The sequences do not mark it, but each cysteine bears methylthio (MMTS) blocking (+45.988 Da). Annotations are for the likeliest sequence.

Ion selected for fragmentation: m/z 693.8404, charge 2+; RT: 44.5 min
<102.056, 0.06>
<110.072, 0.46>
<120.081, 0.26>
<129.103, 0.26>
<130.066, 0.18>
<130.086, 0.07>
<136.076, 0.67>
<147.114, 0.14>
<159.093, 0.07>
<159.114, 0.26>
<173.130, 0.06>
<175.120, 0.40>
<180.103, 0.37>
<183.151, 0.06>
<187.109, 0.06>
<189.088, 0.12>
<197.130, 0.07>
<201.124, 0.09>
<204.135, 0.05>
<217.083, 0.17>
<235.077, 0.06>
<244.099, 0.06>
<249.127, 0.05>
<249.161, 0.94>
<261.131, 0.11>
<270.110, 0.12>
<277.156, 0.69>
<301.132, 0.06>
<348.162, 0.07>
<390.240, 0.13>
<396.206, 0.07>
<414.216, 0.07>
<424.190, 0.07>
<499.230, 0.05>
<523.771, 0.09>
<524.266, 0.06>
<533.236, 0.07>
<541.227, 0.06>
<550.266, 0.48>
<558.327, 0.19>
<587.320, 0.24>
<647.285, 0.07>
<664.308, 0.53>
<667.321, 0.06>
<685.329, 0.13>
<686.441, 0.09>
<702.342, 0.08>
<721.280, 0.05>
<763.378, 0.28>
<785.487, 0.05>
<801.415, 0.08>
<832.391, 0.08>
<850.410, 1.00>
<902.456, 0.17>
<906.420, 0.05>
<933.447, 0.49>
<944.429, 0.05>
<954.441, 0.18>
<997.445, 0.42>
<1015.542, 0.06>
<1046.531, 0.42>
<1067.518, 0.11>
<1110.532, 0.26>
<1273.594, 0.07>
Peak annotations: 175.120 y1, 550.266 y4, 664.308 y5, 763.378 y6, 850.410 y7, 997.445 y8, 499.230 y8++, 1110.532 y9, 1273.594 y10, 277.156 b2, 390.240 b3, 533.236 y4-NH3, 647.285 y5-NH3, 832.391 y7-H2O, 933.447 y8-CH4SO, 1046.531 y9-CH4SO, 249.161 a2, 685.329 parent-NH3++, 159.114 SV-CO internal, 187.109 SV internal, 235.077 M[Oxidation]S internal, 348.162 LM[Oxidation]S internal, 424.190 YLM[Oxidation] internal, 136.076 imm. Y
Match: LYLM[Oxidation]SVNPYDR
Est. probability: 99%
Modified residues: oxidation on M4 | Monoisotopic mass: 1385.6649 Da | Explained intensity: 62% | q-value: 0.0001 | Source protein: Protein adenylyltransferase SelO, mitochondrial (FMP40, Q08968) | Taxon: Saccharomyces cerevisiae | Observed mass: 1385.666 Da

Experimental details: Source organism: Saccharomyces cerevisiae. Recorded for this sample: material: mitochondria; method: Orbitrap Exploris 480, DDA positive mode. Enzyme used for proteolysis: trypsin.